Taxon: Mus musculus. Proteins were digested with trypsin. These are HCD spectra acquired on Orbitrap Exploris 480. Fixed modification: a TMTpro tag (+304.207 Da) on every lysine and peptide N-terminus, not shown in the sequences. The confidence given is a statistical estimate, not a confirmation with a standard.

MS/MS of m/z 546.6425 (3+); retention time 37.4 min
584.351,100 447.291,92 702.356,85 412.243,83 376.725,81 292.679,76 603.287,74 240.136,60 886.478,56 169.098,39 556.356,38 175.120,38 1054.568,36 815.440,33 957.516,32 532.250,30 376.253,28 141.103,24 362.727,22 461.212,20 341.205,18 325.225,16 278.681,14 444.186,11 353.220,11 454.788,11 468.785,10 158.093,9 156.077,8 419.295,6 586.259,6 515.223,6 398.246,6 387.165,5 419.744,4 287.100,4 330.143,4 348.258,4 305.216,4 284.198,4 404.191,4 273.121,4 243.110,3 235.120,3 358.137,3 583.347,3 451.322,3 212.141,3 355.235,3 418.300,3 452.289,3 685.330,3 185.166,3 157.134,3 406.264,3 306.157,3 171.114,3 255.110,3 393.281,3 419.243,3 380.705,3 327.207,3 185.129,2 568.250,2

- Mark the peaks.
  175.120: y1 +R
404.191: y4 +GGD
461.212: y5 +G
532.250: y6 +A
603.287: y7 +A
702.356: y8 +V
815.440: y9 +I
886.478: y10 +A
957.516: y11 +A
1054.568: y12 +P
376.253: b1 +A
447.291: b2 +A
584.351: b3 +H
292.679: b3^2
341.205: b4^2 +P
376.725: b5^2 +A
412.243: b6^2 +A
468.785: b7^2 +I
158.093: y1-NH3
273.121: y2-NH3
330.143: y3-NH3
387.165: y4-NH3
444.186: y5-NH3
515.223: y6-NH3
586.259: y7-NH3
685.330: y8-NH3
348.258: a1
419.295: a2
556.356: a3
141.103: int. PA-CO
157.134: int. AI-CO
169.098: int. PA
171.114: int. VA
185.129: int. AI
235.120: int. HP
240.136: int. PAA
243.110: int. AGGG
284.198: int. AIV
287.100: int. GGGD
306.157: int. AHP
353.220: int. PAAI
355.235: int. AAIV
452.289: int. PAAIV
305.216: tag ion

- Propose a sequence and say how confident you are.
  1. AAHPAAIVAAGGGDR | secure

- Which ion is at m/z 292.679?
  Peak at m/z 292.679, assigned b3^2: the first 3 residues (AAH), charge 2+.

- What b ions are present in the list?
  b1, b2, b3, b4, b5, b6 and b7.